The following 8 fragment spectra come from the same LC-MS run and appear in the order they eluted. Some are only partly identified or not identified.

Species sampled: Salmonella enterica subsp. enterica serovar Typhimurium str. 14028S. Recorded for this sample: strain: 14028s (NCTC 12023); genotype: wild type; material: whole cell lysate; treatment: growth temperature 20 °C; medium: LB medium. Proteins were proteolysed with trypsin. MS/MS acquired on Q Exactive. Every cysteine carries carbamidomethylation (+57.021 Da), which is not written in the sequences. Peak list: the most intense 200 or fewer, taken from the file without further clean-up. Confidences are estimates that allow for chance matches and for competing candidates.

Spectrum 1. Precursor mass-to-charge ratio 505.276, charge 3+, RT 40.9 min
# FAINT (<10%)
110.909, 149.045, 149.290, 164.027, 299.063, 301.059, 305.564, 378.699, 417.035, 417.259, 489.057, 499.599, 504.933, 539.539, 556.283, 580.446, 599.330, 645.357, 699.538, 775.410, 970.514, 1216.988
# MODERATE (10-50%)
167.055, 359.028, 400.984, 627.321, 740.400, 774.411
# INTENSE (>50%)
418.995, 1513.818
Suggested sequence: ARAEQALEEVKNR
How sure: 90%
What each peak is: y6-H2O++ at 378.699, y3+ at 417.259, precursor-NH3+++ at 499.599, b5+ at 556.283, a6+ at 599.330, b6+ at 627.321, y5+ at 645.357, b7+ at 740.400, y6+ at 774.411, y6+ 13C at 775.410

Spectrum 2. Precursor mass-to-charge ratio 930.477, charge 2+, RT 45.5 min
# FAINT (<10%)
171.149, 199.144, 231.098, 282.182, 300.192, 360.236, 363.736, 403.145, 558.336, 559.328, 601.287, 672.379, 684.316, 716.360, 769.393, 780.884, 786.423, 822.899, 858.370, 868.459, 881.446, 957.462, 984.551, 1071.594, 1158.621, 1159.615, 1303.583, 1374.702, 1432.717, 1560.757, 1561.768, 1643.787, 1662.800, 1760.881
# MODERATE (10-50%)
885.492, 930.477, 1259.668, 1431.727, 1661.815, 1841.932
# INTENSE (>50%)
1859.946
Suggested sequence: VVTEGDTSSVVNNPTGRK
How sure: 99%
What each peak is: a2+ at 171.149, b2+ at 199.144, internal-TE at 231.098, b3-H2O+ at 282.182, b3+ at 300.192, y3+ at 360.236, internal-TEGD at 403.145, y5+ at 558.336, b6+ at 601.287, y6+ at 672.379, b7-H2O+ at 684.316, y14++ at 716.360, y7-NH3+ at 769.393, y15++ at 780.884, y7+ at 786.423, y16-NH3++ at 822.899, y8-NH3+ at 868.459, y8+ at 885.492, precursor++ at 930.477, b10-H2O+ at 957.462, y9+ at 984.551, y10+ at 1071.594, y11+ at 1158.621, y11+ 13C at 1159.615, y12+ at 1259.668, y13+ at 1374.702, y14+ at 1431.727, y15+ at 1560.757, y15+ 13C at 1561.768, y16-H2O+ at 1643.787, y16+ at 1661.815, y17+ at 1760.881, precursor+ at 1859.946

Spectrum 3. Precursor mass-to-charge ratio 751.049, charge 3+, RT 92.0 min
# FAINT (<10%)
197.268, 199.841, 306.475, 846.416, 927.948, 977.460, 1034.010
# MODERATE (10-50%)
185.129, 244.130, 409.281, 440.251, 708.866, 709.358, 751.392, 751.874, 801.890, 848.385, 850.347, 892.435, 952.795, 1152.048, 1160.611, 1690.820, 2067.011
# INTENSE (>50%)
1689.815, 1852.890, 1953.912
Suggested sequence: LAITYSADQQALKGGQMGWGR
How sure: 90%
What each peak is: b2+ at 185.129, y13++ at 708.866, y15++ at 801.890, y8+ at 848.385, y18++ at 977.460, y19++ at 1034.010, y11+ at 1160.611, y16+ at 1689.815, y16+ 13C at 1690.820, y17+ at 1852.890, y18+ at 1953.912, y19+ at 2067.011

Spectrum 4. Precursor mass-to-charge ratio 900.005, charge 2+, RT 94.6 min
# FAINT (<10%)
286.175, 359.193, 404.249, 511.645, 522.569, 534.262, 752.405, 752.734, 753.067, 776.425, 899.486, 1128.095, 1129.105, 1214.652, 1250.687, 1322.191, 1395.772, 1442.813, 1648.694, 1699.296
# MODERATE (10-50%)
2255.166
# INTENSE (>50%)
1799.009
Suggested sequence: TALAIDAIINQRDSGIK
How sure: 60%
What each peak is: b3+ at 286.175, y4+ at 404.249, b13+ at 1395.772, y13+ at 1442.813, precursor+ at 1799.009

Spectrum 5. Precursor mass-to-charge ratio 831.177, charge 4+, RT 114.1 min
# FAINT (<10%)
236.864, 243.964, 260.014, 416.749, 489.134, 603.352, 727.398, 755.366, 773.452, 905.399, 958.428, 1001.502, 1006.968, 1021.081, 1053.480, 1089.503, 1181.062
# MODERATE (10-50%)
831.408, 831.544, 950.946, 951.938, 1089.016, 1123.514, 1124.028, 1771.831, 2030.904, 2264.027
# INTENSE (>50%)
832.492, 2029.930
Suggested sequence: VMVTSHLGRPTEGEYNEEFSLLPVVNYLK
How sure: 60%
What each peak is: y7++ at 416.749, b17++ at 950.946, b20-H2O++ at 1123.514, b16+ at 1771.831, b18+ at 2029.930, b20+ at 2264.027

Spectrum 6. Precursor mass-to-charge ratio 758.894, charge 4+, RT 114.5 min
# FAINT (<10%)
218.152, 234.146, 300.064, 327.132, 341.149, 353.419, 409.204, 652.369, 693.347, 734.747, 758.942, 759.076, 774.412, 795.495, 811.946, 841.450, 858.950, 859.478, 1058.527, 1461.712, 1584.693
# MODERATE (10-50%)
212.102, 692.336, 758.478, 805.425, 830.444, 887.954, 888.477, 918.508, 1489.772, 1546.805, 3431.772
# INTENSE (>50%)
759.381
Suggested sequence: KLQQYREMLIADGIDPNELLNSMAAAK
How sure: 90%
What each peak is: internal-PN at 212.102, y2+ at 218.152, internal-DPN at 327.132, internal-PNE at 341.149, b10++ at 652.369, y7+ at 692.336, y8+ at 805.425, b14++ at 830.444, b15++ at 887.954, y9+ at 918.508, b12+ at 1489.772, b13+ at 1546.805

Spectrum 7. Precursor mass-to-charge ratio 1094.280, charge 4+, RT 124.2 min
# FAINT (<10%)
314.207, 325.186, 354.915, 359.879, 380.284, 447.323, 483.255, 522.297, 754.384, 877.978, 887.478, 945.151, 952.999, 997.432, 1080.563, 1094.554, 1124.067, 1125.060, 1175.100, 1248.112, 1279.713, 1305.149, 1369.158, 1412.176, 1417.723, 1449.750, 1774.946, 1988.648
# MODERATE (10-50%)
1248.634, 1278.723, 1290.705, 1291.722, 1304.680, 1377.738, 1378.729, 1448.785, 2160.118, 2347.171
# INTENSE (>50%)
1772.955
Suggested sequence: TLVYCSEGSPEGFNPQLFTSGTTYDASSVPIYNRLVEFK
How sure: 60%
What each peak is: b3+ at 314.207, y4+ at 522.297, y25+++ at 945.151, b9+ at 997.432, y19++ at 1080.563, y20++ at 1124.067, y22++ at 1248.112, y10+ at 1278.723, y23++ at 1304.680, y19+ at 2160.118
Likely also present: AIVMPNLASPITTVDAAIAYR, 2+, precursor 1094.10. Ions: y12+ at 1290.705, y13+ at 1377.738, y14+ at 1448.785, y17+ at 1772.955

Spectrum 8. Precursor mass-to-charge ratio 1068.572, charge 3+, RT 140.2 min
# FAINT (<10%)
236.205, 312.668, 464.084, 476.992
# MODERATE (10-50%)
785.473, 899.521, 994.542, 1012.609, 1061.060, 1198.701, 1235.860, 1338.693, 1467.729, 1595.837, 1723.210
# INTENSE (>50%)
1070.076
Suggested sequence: LYDRLFSVPNPGAAEDFLSVINPESLVIK
How sure: 60%
What each peak is: y7+ at 785.473, y8+ at 899.521, b8+ at 994.542, y9+ at 1012.609, y11+ at 1198.701